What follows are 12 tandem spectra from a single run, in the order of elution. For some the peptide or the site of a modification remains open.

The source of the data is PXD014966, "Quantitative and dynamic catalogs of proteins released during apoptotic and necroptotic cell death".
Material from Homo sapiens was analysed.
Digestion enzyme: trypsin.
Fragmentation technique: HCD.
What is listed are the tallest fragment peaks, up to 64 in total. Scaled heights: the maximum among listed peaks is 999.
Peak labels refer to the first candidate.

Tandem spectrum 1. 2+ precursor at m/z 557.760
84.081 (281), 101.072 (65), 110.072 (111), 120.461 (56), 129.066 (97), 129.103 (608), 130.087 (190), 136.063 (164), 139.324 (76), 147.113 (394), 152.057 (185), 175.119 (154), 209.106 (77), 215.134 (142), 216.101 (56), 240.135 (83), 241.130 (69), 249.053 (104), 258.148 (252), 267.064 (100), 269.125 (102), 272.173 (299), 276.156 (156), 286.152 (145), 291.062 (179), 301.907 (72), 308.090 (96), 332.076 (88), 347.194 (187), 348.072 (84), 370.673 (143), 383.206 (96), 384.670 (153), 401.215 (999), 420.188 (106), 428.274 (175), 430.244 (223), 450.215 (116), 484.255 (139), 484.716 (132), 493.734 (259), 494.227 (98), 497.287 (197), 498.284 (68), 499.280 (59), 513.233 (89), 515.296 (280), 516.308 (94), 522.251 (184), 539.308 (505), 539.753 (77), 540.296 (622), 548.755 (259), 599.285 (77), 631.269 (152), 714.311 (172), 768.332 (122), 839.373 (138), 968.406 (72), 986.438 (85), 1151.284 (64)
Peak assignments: K-NH3 immonium 84.081, a2 101.072, H immonium 110.072, b2 129.066, y1-H2O 129.103, y1-NH3 130.087, y1 147.113, internal-HA 209.106, b3 216.101, y2-H2O 258.148, y2 276.156, y3 347.194, b5-H2O 383.206, b8²⁺ 384.670, b5 401.215, b9²⁺ 420.188, y8²⁺ 450.215, y4 484.255, b10²⁺ 484.716, y9²⁺ 493.734, y10-H2O²⁺ 513.233, y10²⁺ 522.251, precursor-H2O²⁺ 548.755, y5 599.285, b7 631.269, y6 714.311, b8 768.332, b9 839.373, b10 968.406, y9 986.438
Top candidate: AGSGKN[Deamidated]DHAEK - 99%
Calculated monoisotopic mass: 1113.5051 Da
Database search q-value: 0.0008
Species: Homo sapiens

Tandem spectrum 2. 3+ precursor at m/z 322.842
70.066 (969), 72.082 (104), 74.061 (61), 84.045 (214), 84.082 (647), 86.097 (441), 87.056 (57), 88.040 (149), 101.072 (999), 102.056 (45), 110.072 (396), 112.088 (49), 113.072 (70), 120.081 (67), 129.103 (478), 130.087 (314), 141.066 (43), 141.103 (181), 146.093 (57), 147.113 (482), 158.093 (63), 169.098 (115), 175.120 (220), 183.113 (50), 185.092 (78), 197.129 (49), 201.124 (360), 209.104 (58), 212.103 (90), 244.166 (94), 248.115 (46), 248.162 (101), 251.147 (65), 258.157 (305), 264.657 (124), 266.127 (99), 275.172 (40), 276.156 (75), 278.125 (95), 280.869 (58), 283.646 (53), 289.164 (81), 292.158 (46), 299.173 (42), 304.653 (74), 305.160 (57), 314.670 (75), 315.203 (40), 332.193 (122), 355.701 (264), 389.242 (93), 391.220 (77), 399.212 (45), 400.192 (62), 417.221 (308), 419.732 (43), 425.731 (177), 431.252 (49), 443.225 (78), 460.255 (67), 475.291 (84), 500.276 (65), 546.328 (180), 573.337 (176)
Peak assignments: y1²⁺ 74.061, Q-NH3 immonium 84.045, K-NH3 immonium 84.082, L/I immonium 86.097, a1 101.072, H immonium 110.072, y1-H2O 129.103, y1-NH3 130.087, y1 147.113, a2 158.093, y2-NH3 201.124, internal-GAH 266.127, y3 275.172, internal-LQG 299.173, y4 332.193, y7²⁺ 355.701, y8²⁺ 391.220, y9²⁺ 419.732, y5-NH3 443.225, y5 460.255, y6 573.337
Top candidate: [Carbamidomethyl]-AGAHLQGGAK - 85%
Calculated monoisotopic mass: 965.5043 Da
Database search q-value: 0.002
Species: Homo sapiens

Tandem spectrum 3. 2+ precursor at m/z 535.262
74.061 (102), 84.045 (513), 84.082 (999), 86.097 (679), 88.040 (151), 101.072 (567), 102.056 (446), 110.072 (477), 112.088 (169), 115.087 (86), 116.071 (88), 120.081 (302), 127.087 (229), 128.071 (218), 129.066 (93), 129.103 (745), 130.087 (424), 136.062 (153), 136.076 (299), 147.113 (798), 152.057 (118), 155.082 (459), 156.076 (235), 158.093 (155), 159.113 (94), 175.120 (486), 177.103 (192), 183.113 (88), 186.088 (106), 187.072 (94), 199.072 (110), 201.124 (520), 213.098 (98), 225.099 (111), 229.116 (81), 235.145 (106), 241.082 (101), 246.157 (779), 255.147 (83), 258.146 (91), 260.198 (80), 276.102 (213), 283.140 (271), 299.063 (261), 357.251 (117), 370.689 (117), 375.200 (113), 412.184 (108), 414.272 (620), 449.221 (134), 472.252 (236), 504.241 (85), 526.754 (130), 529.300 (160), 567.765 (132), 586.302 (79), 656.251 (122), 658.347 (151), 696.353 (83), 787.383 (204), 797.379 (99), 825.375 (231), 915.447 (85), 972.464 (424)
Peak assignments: E-H2O immonium 84.045, K-NH3 immonium 84.082, L/I immonium 86.097, D immonium 88.040, Q immonium 101.072, E immonium 102.056, a2 127.087, y1-H2O 129.103, y1-NH3 130.087, y1 147.113, b2 155.082, a3 255.147, y2 260.198, b3 283.140, y3 357.251, b4 412.184, y4 414.272, y8-H2O²⁺ 449.221, precursor-NH3²⁺ 526.754, y5 529.300, b6 656.251, y6 658.347, y7 787.383, y8 915.447, y9 972.464
Top candidate: PGQEEDGPLK - 99%
Calculated monoisotopic mass: 1068.5088 Da
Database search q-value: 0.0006
Species: Homo sapiens

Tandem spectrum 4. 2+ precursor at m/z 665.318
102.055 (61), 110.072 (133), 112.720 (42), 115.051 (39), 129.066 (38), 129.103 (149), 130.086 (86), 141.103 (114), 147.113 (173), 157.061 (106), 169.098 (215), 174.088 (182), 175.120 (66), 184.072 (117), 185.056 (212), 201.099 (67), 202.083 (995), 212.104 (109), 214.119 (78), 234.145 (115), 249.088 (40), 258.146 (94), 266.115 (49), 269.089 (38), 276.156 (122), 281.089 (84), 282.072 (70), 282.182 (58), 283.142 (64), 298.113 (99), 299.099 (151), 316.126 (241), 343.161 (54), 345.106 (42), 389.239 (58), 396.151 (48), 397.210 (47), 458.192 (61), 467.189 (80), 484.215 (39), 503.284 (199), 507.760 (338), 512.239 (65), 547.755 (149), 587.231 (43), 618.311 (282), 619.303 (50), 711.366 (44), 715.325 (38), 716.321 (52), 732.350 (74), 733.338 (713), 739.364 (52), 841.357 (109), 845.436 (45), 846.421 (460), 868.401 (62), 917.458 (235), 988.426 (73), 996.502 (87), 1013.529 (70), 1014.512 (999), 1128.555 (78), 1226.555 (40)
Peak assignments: E immonium 102.055, y1-H2O 129.103, y1-NH3 130.086, internal-PA-CO 141.103, y1 147.113, internal-PA 169.098, a2 174.088, b2-H2O 184.072, b2-NH3 185.056, b2 202.083, internal-NP 212.104, y2-H2O 258.146, y2 276.156, internal-PAL 282.182, internal-NPA 283.142, b3-H2O 298.113, b3-NH3 299.099, b3 316.126, internal-DNL 343.161, internal-N[Deamidated]DN 345.106, y3 389.239, b4-NH3 396.151, internal-PALN[Deamidated] 397.210, internal-LN[Deamidated]DN 458.192, b5-NH3 467.189, b5 484.215, y4 503.284, y9²⁺ 507.760, internal-PALN[Deamidated]D 512.239, y5 618.311, y6-H2O 715.325, y6 733.338, y7 846.421, y8 917.458, y9-H2O 996.502, y9 1014.512, y10 1128.555
Top candidate: NSNPALN[Deamidated]DNLEK - 98%
Calculated monoisotopic mass: 1328.6208 Da
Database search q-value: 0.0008
Species: Homo sapiens

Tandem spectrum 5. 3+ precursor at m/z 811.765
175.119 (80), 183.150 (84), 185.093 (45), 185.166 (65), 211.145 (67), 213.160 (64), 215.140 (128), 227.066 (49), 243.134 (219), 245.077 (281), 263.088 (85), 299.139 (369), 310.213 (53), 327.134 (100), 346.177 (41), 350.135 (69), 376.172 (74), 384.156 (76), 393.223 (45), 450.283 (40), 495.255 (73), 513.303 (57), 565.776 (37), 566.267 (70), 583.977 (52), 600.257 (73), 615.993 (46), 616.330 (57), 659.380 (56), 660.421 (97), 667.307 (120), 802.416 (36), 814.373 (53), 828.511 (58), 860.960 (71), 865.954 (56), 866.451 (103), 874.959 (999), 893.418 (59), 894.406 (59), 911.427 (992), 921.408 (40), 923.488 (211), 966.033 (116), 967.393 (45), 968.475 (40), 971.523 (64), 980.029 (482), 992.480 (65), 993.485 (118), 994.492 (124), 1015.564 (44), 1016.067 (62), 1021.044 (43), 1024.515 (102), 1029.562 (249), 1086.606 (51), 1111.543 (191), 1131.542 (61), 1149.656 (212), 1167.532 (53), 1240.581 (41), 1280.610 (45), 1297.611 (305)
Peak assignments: internal-PL-CO 183.150, internal-PS 185.093, internal-IV-CO 185.166, internal-PL 211.145, internal-IV 213.160, internal-LE-CO 215.140, internal-LE 243.134, y2-H2O 245.077, y2 263.088, internal-VPL 310.213, y3 376.172, b4 450.283, b13²⁺ 659.380, b6 660.421, b8 828.511, b17-H2O²⁺ 865.954, b17-NH3²⁺ 866.451, b17²⁺ 874.959, b18²⁺ 923.488, b19-NH3²⁺ 971.523, b19²⁺ 980.029, b20-NH3²⁺ 1021.044, b20²⁺ 1029.562, b11 1149.656
Top candidate: RPPVPLPAPSHPASTNEPIVLED - 90%
Calculated monoisotopic mass: 2432.2700 Da
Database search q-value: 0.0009
Species: Homo sapiens
Cleavage: one end was not made by the enzyme

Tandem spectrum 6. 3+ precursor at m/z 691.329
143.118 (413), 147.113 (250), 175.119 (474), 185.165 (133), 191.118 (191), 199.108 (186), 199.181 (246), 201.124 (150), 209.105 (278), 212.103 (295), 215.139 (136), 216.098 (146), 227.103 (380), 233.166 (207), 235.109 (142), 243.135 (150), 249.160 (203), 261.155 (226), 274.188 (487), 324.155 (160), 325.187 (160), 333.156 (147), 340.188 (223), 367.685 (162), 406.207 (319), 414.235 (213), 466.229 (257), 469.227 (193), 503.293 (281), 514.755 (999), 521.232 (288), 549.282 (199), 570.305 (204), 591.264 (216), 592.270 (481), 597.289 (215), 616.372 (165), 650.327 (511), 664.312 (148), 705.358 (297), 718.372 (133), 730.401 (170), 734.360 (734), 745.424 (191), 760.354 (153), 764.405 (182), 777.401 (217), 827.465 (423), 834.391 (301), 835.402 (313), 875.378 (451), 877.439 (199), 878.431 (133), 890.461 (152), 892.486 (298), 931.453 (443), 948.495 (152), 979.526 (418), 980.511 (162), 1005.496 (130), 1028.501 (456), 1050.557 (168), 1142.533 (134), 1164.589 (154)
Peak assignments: a2 143.118, y1 175.119, y4 549.282, y5 664.312, y6-NH3 760.354, y6 777.401, y13²⁺ 834.391, y7 890.461, y8 1005.496
Top candidate: GLFSHMQ[Deamidated]QHDILDTLC[Carbamidomethyl]R - 35%; GLFSHMQQ[Deamidated]HDILDTLC[Carbamidomethyl]R - 30%

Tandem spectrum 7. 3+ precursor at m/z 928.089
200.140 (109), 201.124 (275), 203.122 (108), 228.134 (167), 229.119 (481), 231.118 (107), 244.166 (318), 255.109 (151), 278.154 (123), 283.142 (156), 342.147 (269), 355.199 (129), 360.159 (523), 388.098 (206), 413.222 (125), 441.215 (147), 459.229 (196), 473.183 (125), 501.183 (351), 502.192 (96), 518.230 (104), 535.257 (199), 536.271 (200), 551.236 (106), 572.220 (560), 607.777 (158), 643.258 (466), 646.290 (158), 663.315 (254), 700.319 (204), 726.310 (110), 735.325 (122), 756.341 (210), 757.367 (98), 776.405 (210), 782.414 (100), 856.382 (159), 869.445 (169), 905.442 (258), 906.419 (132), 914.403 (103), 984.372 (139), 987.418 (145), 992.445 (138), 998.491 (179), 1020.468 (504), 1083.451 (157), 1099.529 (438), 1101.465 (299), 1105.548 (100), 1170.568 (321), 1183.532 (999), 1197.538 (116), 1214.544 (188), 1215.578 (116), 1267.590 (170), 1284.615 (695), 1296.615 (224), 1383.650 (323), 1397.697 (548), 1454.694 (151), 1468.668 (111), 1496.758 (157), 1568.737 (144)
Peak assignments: y2 278.154, b3-H2O 283.142, internal-KPE 355.199, y4-NH3 518.230, y4 535.257, b10²⁺ 551.236, b11²⁺ 607.777, y5-NH3 646.290, y5 663.315, b13²⁺ 700.319, b14-NH3²⁺ 735.325, y6 776.405, b8 856.382, y7 905.442, b9 987.418, y8 1020.468, b10-H2O 1083.451, b10 1101.465, y9 1183.532, b11 1214.544, y10 1296.615, y11 1383.650, y12 1454.694, y13 1568.737
Top candidate: N[Deamidated]GKPENNTMNINASIYDEIQQEMK - 40%; NGKPENN[Deamidated]TMNINASIYDEIQQEMK - 20%; NGKPEN[Deamidated]NTMNINASIYDEIQQEMK - 20%
The site of the modification is ambiguous.

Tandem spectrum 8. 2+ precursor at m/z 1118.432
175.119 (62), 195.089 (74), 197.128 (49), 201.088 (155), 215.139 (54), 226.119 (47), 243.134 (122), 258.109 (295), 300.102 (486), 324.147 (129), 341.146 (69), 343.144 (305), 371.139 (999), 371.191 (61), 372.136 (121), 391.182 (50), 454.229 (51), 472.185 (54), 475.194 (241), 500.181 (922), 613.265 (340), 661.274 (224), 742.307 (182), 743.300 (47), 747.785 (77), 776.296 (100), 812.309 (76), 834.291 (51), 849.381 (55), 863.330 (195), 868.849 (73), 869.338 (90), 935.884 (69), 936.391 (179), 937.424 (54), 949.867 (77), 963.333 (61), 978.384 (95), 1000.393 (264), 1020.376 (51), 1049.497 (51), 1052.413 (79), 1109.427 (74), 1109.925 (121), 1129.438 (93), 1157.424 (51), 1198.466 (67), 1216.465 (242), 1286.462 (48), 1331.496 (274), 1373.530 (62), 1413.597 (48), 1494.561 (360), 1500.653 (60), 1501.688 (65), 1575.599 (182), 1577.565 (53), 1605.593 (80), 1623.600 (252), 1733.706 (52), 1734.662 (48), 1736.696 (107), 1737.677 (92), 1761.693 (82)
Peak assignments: internal-HG 195.089, internal-AE 201.088, internal-EL-CO 215.139, internal-EL 243.134, internal-GAE 258.109, b3 300.102, internal-WH 324.147, a4 343.144, b4 371.139, internal-GAEL 371.191, a5 472.185, y4 475.194, b5 500.181, b6 613.265, y5 661.274, b7 742.307, y12²⁺ 747.785, y6 776.296, y13²⁺ 812.309, y7 863.330, y14²⁺ 868.849, b16²⁺ 949.867, b17²⁺ 978.384, y8 1000.393, precursor-H2O²⁺ 1109.427, precursor-NH3²⁺ 1109.925, y9 1129.438, y10-H2O 1198.466, y10 1216.465, y11 1331.496, b12 1373.530, y12 1494.561, b14 1575.599, y13-H2O 1605.593, y13 1623.600, y14 1736.696, b15 1761.693
Top candidate: C[Pyro-carbamidomethyl]VGAELEYDSEHSDWHGFD - 70%

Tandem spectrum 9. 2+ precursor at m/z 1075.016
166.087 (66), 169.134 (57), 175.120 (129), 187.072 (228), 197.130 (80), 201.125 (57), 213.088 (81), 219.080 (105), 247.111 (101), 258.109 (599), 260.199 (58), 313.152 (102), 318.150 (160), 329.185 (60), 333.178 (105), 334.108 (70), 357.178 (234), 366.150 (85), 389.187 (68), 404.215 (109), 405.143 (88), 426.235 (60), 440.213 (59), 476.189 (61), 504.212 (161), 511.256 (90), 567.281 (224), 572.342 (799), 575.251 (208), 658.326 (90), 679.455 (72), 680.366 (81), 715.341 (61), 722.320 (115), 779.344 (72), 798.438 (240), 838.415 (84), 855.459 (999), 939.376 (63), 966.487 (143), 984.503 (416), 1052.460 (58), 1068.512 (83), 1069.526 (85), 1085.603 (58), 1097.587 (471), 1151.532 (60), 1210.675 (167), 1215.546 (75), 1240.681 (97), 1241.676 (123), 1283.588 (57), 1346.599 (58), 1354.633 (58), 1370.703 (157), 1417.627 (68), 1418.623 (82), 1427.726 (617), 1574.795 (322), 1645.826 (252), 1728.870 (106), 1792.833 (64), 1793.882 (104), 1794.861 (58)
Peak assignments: b2 187.072, internal-M[Oxidation]A 219.080, internal-VM[Oxidation] 247.111, b3 258.109, y2 260.199, internal-PSQ 313.152, internal-AVM[Oxidation] 318.150, a4 329.185, b4 357.178, internal-M[Oxidation]AF 366.150, internal-AAVM[Oxidation] 389.187, internal-PSQL 426.235, b5-CH4SO 440.213, b5 504.212, b6-CH4SO 511.256, y5 572.342, b6 575.251, b7-CH4SO 658.326, b8-CH4SO 715.341, b7 722.320, b8 779.344, y7 798.438, y8 855.459, b9 939.376, y9-H2O 966.487, y9 984.503, b10 1052.460, y10 1097.587, y11 1210.675, y12 1370.703, y13 1427.726, y14 1574.795, y15 1645.826, y16-CH4SO 1728.870
Top candidate: DAAVM[Oxidation]AFGC[Carbamidomethyl]ILEGPEPSQLK - 99%
Calculated monoisotopic mass: 2148.0231 Da
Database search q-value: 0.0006
Species: Homo sapiens

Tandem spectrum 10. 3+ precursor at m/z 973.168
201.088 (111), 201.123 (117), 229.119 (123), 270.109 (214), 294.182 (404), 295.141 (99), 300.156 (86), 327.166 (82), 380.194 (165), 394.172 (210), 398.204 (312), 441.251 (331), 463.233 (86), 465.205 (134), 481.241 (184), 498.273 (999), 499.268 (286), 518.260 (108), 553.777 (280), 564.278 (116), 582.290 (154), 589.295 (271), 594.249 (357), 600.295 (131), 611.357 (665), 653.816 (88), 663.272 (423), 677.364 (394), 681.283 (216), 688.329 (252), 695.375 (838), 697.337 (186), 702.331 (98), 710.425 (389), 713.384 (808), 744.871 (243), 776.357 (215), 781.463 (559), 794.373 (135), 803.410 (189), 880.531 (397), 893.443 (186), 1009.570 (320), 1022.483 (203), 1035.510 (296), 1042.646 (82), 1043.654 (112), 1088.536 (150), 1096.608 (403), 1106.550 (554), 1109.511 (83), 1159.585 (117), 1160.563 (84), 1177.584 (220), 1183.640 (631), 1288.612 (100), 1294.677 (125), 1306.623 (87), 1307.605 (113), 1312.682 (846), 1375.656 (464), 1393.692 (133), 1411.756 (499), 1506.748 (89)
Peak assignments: none made
Top candidate: unassigned

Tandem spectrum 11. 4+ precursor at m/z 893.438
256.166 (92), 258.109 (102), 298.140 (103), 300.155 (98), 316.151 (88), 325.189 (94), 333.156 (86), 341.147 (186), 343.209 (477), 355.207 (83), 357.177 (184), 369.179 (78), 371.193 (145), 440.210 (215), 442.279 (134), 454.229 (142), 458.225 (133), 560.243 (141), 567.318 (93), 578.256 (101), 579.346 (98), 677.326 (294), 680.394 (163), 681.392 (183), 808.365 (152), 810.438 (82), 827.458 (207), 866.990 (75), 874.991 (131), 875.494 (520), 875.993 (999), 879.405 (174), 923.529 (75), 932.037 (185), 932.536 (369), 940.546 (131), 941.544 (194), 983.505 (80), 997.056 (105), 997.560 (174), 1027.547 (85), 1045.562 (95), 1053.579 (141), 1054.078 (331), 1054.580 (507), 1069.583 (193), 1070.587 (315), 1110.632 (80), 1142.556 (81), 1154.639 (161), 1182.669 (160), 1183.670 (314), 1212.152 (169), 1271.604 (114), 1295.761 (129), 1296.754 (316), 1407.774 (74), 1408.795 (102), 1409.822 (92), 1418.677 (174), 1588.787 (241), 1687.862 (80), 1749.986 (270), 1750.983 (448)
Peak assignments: b2 333.156, y3 355.207, b5-H2O 560.243, b5 578.256, b6 677.326, b7 808.365, b8 879.405, y9 1027.547, y10 1142.556, y11 1271.604, y12 1418.677, y14 1588.787, y15 1687.862
Top candidate: [Carbamidomethyl]-FQSSAVMALQEASEAYLVGLFEDTNLC[Carbamidomethyl]AIHAK - 40%

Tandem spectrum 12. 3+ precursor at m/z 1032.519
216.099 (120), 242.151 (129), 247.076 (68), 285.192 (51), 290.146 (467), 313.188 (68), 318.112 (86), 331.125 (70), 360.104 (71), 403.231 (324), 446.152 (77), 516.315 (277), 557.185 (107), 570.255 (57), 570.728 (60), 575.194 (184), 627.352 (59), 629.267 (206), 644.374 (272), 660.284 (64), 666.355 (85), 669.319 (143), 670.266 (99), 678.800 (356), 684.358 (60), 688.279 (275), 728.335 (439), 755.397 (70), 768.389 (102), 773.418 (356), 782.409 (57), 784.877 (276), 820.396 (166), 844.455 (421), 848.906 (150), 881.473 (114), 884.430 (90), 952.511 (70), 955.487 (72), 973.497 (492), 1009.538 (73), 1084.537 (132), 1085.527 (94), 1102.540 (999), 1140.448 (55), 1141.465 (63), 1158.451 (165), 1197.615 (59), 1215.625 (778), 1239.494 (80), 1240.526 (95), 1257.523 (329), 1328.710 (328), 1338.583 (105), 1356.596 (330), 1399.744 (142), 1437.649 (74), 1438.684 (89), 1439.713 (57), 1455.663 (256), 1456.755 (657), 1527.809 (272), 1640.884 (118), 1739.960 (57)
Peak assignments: b2 216.099, internal-QL 242.151, y2 290.146, internal-LAGA 313.188, b3 331.125, internal-DDE 360.104, y3 403.231, b4 446.152, y4 516.315, b5-H2O 557.185, b5 575.194, y5-NH3 627.352, y5 644.374, a6 660.284, b6-H2O 670.266, b6 688.279, y6 773.418, y7 844.455, y8-H2O 955.487, y8 973.497, y9-H2O 1084.537, y9 1102.540, b12-H2O 1140.448, b12 1158.451, y10-H2O 1197.615, y10 1215.625, b13 1257.523, y11 1328.710, b14-H2O 1338.583, b14 1356.596, y12 1399.744, b15-H2O 1437.649, b15 1455.663, y13 1456.755, y14 1527.809, y15 1640.884, y16 1739.960
Top candidate: SQDDEIGD[Dehydrated]GTTGVVVLAGALLEEAEQLLDR - 50%; SQDDEIGDGT[Dehydrated]TGVVVLAGALLEEAEQLLDR - 15%; SQDDEIGDGTT[Dehydrated]GVVVLAGALLEEAEQLLDR - 15%
The site of the modification is ambiguous.
Species: Homo sapiens